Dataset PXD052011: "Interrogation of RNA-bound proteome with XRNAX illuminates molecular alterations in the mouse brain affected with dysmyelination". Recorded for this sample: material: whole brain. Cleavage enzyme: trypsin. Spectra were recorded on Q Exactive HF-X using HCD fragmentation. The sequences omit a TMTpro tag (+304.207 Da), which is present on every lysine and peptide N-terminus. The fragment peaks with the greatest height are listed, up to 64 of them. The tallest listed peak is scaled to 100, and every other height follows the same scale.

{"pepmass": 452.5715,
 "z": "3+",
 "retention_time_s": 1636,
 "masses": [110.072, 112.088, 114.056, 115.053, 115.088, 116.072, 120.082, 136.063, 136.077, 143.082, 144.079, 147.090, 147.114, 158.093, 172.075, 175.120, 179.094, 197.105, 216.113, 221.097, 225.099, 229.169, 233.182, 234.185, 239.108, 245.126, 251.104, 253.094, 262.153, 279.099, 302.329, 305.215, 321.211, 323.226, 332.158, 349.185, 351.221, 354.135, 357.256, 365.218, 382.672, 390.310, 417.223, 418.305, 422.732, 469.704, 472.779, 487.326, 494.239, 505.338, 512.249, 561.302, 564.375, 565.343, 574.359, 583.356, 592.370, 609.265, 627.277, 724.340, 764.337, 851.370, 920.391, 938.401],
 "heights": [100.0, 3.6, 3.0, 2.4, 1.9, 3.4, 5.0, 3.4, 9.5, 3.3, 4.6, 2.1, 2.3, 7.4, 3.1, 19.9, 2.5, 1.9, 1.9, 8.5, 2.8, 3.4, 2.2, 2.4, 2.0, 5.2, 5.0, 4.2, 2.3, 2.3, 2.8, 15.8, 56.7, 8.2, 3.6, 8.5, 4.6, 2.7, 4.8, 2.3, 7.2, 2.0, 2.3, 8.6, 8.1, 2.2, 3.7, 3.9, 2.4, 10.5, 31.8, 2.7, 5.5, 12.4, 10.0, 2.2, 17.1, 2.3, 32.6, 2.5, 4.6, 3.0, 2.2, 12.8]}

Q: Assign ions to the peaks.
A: 175.120 is y1+ +R; 262.153 is y2+ +S; 349.185 is y3+ +S; 512.249 is y4+ +Y; 627.277 is y5+ +D; 764.337 is y6+ +H; 382.672 is y6++; 851.370 is y7+ +S; 938.401 is y8+ +S; 469.704 is y8++; 418.305 is b1+ +L; 505.338 is b2+ +S; 592.370 is b3+ +S; 365.218 is b4++ +H; 422.732 is b5++ +D; 158.093 is y1-NH3+; 245.126 is y2-NH3+; 332.158 is y3-NH3+; 494.239 is y4-H2O+; 609.265 is y5-H2O+; 920.391 is y8-H2O+; 487.326 is b2-H2O+; 574.359 is b3-H2O+; 390.310 is a1+; 564.375 is a3+; 197.105 is int(SH-CO); 225.099 is int(SH); 251.104 is int(YS); 253.094 is int(HD); 279.099 is int(DY); 110.072 is Imm-H; 112.088 is Imm-R-NH3; 136.077 is Imm-Y; 305.215 is whole tag

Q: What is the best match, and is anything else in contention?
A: LSSHDYSSR (prob. 99%)

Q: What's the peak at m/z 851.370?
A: m/z 851.370 is labelled y7+, which refers to the last 7 residues (SHDYSSR), charge 1+.